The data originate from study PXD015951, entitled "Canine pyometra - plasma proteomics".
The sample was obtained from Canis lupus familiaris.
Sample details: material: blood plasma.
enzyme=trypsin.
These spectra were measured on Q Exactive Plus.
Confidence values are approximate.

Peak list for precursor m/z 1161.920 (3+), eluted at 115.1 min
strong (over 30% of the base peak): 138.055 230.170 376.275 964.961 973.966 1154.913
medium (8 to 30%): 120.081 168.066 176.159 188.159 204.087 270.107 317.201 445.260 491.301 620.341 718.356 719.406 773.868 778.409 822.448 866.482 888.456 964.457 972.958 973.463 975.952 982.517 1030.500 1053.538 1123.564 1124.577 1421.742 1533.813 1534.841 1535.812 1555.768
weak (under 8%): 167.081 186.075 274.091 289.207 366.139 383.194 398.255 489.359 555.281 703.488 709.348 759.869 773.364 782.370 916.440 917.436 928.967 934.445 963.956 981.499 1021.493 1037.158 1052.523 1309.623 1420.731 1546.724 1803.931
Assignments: nothing assigned
Leading candidate: no peptide assigned
Observed mass: 3482.738 Da